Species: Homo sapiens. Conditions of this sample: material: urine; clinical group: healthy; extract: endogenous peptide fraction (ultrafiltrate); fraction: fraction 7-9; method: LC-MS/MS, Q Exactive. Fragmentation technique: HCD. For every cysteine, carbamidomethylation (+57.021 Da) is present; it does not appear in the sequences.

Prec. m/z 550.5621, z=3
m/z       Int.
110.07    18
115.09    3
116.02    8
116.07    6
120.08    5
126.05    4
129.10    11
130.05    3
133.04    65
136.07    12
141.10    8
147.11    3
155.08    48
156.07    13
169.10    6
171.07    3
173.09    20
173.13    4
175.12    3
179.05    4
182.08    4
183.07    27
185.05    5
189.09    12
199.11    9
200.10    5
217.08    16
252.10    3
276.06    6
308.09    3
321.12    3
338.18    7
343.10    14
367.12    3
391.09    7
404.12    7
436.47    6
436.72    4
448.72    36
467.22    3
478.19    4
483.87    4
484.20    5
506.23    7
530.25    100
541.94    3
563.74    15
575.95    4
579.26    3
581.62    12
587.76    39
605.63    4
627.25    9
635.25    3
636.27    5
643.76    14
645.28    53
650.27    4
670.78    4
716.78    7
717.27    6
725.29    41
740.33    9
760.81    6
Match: EACDDYRLCERY
Certainty: confident
Elemental formula: C67H100N20O25S2; Theoretical neutral mass: 1648.6610 Da; Species: Homo sapiens
Fragment assignments: 182.08 is y1 | 338.18 is y2 | 467.22 is y3 | 627.25 is y4 | 740.33 is y5 | 448.72 is y6++ | 530.25 is y7++ | 587.76 is y8++ | 645.28 is y9++ | 725.29 is y10++ | 483.87 is y10+++ | 760.81 is y11++ | 636.27 is y9-H2O++ | 716.78 is y10-NH3++ | 183.07 is b2-H2O | 343.10 is b3-H2O | 173.09 is a2 | 276.06 is internal CD | 391.09 is internal CDD | 133.04 is imm. C(cam) | 136.07 is imm. Y | 484.20 is y10+++ isotope